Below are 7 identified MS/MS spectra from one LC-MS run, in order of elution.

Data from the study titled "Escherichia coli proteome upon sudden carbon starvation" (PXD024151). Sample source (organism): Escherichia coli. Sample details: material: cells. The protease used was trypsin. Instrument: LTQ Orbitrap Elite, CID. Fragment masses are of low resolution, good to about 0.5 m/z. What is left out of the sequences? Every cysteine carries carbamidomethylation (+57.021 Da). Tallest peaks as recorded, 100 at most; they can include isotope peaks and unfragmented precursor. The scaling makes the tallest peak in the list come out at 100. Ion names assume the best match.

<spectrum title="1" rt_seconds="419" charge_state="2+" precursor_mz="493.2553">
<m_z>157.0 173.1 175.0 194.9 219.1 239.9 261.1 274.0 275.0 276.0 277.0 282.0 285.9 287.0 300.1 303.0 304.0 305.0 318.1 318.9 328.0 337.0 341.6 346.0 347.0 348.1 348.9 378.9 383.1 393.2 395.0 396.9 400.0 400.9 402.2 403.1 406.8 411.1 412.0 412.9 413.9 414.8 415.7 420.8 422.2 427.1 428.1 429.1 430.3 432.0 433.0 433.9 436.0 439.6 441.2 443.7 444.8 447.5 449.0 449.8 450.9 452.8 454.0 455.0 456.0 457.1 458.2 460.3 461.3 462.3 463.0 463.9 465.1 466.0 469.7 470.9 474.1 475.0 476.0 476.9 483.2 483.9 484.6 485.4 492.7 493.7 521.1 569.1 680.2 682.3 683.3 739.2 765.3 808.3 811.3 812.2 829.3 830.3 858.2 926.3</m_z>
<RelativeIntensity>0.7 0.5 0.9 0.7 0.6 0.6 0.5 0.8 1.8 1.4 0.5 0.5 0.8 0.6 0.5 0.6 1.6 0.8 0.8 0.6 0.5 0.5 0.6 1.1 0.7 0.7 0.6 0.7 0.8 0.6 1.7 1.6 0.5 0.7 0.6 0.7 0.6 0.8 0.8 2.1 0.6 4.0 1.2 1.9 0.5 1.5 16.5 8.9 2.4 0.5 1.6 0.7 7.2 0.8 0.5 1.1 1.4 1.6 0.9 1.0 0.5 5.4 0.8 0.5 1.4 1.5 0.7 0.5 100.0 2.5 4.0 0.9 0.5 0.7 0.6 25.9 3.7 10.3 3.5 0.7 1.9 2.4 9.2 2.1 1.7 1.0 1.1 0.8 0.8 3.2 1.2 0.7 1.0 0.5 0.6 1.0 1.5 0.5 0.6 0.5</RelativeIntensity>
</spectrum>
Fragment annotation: prec-H2O^2 = 484.6; y6 = 682.3
Call: RM[Oxidation]PPANQR
How sure: 0.90

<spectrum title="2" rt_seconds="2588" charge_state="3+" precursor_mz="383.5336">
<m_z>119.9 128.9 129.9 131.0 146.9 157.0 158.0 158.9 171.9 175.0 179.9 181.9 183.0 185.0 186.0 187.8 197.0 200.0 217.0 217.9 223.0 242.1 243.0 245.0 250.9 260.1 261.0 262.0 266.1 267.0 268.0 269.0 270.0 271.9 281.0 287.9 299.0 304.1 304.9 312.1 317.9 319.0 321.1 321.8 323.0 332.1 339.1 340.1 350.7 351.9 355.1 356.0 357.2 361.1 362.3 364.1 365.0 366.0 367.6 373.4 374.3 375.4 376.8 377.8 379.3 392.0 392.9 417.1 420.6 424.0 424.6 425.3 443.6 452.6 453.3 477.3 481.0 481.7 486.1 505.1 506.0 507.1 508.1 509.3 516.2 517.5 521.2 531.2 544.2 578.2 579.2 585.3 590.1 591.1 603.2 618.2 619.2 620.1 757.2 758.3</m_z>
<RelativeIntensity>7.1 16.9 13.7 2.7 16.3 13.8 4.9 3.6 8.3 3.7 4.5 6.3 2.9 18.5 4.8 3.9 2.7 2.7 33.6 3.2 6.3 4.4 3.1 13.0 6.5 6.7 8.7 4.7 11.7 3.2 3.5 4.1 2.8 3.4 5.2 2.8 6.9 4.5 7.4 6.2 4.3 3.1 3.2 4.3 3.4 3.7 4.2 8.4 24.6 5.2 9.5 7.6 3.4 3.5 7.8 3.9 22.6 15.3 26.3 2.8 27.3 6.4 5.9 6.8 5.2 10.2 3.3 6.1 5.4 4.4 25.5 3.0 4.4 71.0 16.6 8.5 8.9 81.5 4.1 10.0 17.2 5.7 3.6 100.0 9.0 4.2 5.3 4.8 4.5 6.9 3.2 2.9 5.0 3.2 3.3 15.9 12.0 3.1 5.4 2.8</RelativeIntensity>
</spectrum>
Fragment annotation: y8^2 = 509.3; y7^2 = 452.6; a2 = 217.0; b6^2 = 367.6; b5 = 618.2; y1-H2O = 157.0; b2 or b4^2 = 245.0; y4^2 = 266.1; b3 = 392.0; y8^3 = 340.1; y4 = 531.2; y1 = 175.0; b3 isotope = 392.9
Call: MLM[Oxidation]PEDKIR
How sure: 0.95

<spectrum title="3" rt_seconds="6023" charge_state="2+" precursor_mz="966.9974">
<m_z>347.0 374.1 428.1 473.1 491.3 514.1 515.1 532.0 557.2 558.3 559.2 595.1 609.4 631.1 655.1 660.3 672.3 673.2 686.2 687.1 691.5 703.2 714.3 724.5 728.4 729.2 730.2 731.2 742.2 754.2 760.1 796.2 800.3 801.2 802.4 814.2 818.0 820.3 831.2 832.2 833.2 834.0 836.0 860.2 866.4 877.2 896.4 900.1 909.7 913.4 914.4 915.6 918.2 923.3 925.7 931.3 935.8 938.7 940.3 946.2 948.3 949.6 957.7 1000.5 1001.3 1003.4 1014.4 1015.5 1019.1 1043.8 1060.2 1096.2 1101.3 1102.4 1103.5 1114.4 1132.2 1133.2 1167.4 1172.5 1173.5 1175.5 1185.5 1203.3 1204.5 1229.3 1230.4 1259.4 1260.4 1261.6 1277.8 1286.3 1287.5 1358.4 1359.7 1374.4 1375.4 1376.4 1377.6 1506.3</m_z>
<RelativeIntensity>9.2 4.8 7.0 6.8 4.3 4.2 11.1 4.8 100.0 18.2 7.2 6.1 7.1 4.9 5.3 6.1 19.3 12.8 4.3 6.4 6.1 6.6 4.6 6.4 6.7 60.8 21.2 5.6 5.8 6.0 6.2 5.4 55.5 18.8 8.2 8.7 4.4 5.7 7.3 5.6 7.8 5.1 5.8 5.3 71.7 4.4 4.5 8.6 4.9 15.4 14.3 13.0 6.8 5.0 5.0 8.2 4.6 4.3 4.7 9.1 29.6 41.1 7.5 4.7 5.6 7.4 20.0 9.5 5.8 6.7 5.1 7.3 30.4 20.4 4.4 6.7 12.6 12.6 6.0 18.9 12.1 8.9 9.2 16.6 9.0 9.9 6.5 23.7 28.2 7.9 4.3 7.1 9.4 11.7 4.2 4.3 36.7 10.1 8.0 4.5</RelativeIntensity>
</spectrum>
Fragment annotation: y5 = 557.2; y17^2 = 866.4; y7 = 729.2; y8 = 800.3; b14 = 1375.4; y11 = 1101.3; b13 = 1260.4; y13 = 1259.4; y7 isotope = 730.2; y11 isotope = 1102.4; y10 = 1014.4; y6 = 672.3; y12 = 1172.5; y8 isotope = 801.2; y5 isotope = 558.3; b12 = 1203.3; y9 = 913.4; b6 = 673.2; y12 isotope = 1173.5; b14 isotope = 1376.4; y10 isotope = 1015.5; y3 = 347.0; b12-H2O = 1185.5; b12 isotope = 1204.5; b8-NH3 = 814.2; b13 isotope = 1261.6; b8 = 831.2; b9 = 918.2; b11-H2O = 1114.4; b7 = 760.1; b7-H2O = 742.2; b10-H2O = 1001.3; y9-NH3 = 896.4
Call: LSPEM[Oxidation]VSASTLAGDPITAR picked at isotope +1
How sure: 0.90
Not ruled out: VDRVSGGSDEMQILTLGR, 0.05
More than one sequence is compatible with the scan.

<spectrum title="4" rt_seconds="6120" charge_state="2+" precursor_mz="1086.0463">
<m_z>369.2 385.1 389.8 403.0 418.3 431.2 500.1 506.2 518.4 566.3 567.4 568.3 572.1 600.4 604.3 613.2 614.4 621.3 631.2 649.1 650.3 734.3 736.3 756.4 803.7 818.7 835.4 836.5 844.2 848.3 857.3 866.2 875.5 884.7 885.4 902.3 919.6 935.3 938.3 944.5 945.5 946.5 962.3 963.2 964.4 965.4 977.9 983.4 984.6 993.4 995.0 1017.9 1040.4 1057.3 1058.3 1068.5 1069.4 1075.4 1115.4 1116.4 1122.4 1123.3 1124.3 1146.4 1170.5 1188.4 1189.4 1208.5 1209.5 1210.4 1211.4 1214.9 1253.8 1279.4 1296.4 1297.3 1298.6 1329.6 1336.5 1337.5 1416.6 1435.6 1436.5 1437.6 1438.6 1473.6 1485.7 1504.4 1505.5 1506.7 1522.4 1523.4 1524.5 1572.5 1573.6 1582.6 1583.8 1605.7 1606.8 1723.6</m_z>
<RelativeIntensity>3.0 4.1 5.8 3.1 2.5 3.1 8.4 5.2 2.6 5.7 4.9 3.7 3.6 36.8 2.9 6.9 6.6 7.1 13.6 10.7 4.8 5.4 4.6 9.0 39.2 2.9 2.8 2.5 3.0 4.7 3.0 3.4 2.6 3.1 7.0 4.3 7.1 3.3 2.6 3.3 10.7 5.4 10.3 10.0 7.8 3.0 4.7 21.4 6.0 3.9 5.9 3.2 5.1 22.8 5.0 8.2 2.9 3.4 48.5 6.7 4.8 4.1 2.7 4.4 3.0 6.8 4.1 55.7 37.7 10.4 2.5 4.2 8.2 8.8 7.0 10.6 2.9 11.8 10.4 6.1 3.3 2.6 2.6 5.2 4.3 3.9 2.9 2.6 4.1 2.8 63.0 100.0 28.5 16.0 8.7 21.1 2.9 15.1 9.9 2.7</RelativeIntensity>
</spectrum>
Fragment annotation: y10 = 1208.5; y15^2 = 803.7; y10 isotope = 1209.5; y8 = 983.4; y15 = 1605.7; y11-H2O^2 = 631.2; y12 = 1336.5; y15 isotope = 1606.8; y11 = 1279.4; b11 = 1188.4; y12 isotope = 1337.5; b6 = 734.3; y13 = 1437.6; y13 isotope = 1438.6; b11 isotope = 1189.4; b3-H2O = 385.1; b3 = 403.0
Call: TDWYPATGAPQPEQQQLLK
How sure: 0.90

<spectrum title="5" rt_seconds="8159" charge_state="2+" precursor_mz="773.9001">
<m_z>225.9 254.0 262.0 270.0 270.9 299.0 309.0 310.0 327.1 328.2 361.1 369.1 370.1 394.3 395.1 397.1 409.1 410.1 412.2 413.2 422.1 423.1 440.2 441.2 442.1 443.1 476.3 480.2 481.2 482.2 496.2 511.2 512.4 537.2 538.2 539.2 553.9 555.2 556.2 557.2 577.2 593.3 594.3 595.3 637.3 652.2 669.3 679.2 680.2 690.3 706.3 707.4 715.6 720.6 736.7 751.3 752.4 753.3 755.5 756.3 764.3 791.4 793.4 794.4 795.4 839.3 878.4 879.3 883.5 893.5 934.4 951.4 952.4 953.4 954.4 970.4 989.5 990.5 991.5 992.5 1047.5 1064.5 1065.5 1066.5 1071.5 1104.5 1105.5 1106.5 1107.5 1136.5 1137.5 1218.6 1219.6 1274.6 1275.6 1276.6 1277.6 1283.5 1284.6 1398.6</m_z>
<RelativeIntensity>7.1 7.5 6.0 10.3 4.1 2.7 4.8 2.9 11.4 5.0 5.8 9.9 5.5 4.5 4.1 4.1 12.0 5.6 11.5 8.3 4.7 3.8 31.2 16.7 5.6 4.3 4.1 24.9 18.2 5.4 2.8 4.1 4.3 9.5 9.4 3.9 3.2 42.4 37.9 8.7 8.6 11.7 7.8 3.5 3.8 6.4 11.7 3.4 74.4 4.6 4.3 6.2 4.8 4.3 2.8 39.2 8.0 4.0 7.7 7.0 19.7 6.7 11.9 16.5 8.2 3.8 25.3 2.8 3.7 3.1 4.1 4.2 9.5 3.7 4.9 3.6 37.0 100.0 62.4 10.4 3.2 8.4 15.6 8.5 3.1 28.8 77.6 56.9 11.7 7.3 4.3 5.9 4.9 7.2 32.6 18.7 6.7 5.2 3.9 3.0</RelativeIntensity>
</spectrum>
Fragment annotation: y8 = 991.5; y7^2 = 440.2; y9 = 1104.5; y7 = 878.4; b6 = 669.3; y8 isotope = 992.5; b9-H2O = 952.4; y4 = 577.2; b2-H2O = 225.9; b7 = 756.3; y6 = 791.4; y2 = 361.1; y5 = 690.3; b4 = 443.1; y3 = 476.3; b8-H2O = 839.3; b9 = 970.4; b10 = 1071.5; y7 isotope = 879.3; y8^2 = 496.2
Call: DQQALISTLTDWR
How sure: 0.99

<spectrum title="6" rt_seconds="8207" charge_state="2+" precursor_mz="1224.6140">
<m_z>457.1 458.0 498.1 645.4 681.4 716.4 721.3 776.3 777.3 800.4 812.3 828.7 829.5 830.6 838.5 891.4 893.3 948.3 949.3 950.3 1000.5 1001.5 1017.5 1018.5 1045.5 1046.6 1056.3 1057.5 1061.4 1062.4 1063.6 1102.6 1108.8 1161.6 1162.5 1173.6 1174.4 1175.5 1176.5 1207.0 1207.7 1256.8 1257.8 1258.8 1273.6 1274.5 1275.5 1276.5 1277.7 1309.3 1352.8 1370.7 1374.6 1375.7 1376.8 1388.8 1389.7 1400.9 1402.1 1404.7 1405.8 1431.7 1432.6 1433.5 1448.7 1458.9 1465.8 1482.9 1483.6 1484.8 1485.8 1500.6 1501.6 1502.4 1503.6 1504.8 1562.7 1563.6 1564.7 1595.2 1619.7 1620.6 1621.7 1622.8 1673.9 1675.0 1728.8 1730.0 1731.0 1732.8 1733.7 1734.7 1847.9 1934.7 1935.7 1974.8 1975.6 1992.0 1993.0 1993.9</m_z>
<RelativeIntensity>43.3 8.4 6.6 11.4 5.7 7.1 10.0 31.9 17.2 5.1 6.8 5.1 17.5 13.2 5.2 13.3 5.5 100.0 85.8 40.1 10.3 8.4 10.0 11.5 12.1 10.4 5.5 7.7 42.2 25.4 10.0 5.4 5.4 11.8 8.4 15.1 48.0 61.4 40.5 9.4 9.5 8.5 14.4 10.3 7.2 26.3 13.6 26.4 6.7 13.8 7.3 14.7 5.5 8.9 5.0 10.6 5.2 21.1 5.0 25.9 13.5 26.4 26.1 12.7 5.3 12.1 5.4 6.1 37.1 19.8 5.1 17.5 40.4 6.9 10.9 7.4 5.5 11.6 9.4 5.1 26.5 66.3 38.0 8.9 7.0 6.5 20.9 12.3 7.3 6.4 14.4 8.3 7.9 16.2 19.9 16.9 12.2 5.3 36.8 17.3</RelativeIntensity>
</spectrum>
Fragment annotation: y10 = 948.3; b12 = 1175.5; y12 = 1174.4; y5 = 457.1; y11 = 1061.4; b12 isotope = 1176.5; y8 = 776.3; y17 = 1619.7; y15 = 1431.7; b13 = 1274.5; y15 isotope = 1432.6; y11 isotope = 1062.4; b15 = 1500.6; b8 = 829.5; y8 isotope = 777.3; b20-NH3 = 1974.8; b13 isotope = 1275.5; y9 = 891.4; b10-NH3 = 1000.5; b10 = 1017.5; y5 isotope = 458.0; b11-NH3 = 1057.5; y13 = 1273.6; b8-NH3 = 812.3; b5-NH3 = 498.1; y18 = 1732.8; y14 = 1374.6; y16 = 1562.7; b11-H2O = 1056.3; b20 = 1992.0
Call: LSSQVSNLGMGTVLIGDMGMPAGGR
How sure: 0.99

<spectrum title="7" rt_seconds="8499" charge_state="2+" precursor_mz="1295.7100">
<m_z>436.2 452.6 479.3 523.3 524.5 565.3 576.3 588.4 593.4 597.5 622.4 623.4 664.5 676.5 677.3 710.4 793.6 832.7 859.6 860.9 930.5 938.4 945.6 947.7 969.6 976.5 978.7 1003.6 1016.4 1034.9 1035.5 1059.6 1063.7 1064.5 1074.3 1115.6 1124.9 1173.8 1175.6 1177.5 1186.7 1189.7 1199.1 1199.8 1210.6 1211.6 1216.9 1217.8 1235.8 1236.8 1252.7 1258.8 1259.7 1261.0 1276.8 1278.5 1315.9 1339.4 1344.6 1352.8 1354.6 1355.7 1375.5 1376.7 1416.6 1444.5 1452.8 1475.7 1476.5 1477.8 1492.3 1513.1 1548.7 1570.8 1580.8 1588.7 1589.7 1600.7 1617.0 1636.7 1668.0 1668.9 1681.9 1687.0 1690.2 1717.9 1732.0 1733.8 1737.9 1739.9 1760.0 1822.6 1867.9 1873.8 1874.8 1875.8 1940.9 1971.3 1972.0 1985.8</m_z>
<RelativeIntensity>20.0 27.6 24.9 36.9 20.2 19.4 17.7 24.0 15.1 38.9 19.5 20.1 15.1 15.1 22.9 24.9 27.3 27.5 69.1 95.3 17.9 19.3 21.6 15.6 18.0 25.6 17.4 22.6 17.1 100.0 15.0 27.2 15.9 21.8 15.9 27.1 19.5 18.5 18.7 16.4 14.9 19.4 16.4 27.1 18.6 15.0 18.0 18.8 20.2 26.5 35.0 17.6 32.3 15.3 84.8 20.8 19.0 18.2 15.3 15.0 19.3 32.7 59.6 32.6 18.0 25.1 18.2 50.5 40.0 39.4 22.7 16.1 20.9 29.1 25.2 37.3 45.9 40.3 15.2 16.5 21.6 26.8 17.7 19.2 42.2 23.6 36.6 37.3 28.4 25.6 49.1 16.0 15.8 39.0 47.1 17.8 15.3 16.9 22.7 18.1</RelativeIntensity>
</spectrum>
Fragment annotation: y21^2 = 1034.9; y9 = 859.6; y15 = 1475.7; y19 isotope = 1874.8; y16 isotope = 1589.7; y15 isotope = 1476.5; y19 = 1873.8; y16 = 1588.7; b5 = 523.3; b17 = 1732.0; y16-H2O = 1570.8; b11 = 1115.6; y6 = 588.4; b13 = 1315.9; b14 = 1416.6; y20 = 1971.3; b16 = 1617.0
Call: [Gln->pyro-Glu]-QKVALPPDAVLTVTLSDASLADAPSK
How sure: 0.99